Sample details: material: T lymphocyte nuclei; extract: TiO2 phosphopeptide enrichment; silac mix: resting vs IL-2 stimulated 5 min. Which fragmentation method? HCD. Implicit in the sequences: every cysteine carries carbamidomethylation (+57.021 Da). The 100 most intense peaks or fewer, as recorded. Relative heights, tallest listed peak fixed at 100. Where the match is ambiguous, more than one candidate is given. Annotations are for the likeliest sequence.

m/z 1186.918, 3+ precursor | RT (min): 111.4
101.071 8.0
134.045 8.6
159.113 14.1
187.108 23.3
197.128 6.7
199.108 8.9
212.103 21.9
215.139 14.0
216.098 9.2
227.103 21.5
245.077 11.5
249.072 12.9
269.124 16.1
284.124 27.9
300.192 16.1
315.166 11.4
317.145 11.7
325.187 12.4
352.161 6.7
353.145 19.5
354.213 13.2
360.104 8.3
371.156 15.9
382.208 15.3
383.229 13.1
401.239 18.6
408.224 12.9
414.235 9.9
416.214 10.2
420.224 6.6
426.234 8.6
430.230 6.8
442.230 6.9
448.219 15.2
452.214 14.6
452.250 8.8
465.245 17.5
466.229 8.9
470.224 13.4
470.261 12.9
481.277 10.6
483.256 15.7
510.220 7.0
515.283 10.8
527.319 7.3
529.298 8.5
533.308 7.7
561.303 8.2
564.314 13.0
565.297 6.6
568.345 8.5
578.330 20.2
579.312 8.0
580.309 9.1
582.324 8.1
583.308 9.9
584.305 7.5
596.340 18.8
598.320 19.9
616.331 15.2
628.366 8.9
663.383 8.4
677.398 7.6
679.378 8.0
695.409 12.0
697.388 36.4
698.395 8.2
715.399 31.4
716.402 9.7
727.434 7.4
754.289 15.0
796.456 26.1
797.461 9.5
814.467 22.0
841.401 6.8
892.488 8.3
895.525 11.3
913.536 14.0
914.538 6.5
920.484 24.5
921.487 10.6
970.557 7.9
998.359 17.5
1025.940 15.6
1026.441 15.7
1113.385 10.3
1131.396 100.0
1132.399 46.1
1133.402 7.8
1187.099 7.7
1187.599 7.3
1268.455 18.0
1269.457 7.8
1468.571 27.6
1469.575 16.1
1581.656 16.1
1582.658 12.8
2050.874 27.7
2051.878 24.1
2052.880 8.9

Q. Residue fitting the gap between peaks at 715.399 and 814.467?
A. That is a gap of 99.068, so it matches valine (V) (residue mass 99.068).

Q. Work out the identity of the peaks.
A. y1 (134.045), y2 (249.072), y10 (1131.396), y11 (1268.455), y13 (1468.571), y14 (1581.656), y19 (2050.874), y19²⁺ (1025.940), b2 (187.108), b3 (300.192), b4 (401.239), b6 (616.331), b7 (715.399), b8 (814.467), b9 (913.536), b10 (970.557), y3-H2O (360.104), y10-H2O (1113.385), b4-H2O (383.229), b5-H2O (470.261), b6-H2O (598.320), b7-H2O (697.388), b8-H2O (796.456), b9-H2O (895.525), a2 (159.113), internal LT-H2O (197.128), internal PE-CO (199.108), internal PN (212.103), internal LT (215.139), internal SQ (216.098), internal PE (227.103), internal ED (245.077), internal GPN (269.124), internal PEG (284.124), internal SQV (315.166), internal TSQ (317.145), internal PNI (325.187), internal PEGS (371.156), internal GPNI (382.208), internal SQVV (414.235), internal TSQV (416.214), internal PNIT (426.234), internal LTSQ (430.230), internal PEGSV (470.224), internal PPDAE (510.220), internal PEGSVI (583.308), imm Q (101.071), b7-H2O isotope (698.395), b7 isotope (716.402), b8-H2O isotope (797.461), b9 isotope (914.538), y19²⁺ isotope (1026.441), y10 isotope (1132.399), y10 2nd isotope (1133.402), y11 isotope (1269.457), y13 isotope (1469.575), y14 isotope (1582.658), y19 isotope (2051.878), y19 2nd isotope (2052.880)

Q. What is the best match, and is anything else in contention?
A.
1) SVLTSQVVVGPNITLPEGSVISLHPPDAEEDEDD (99%)

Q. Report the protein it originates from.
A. Translation initiation factor eIF2B subunit epsilon (EIF2B5, Q13144), residues 429 to 462.

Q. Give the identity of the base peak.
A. The ion at m/z 1131.396 is y10, corresponding to the last 10 residues (PPDAEEDEDD), charge 1+.

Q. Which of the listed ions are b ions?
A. b2, b3, b4, b6, b7, b8, b9 and b10.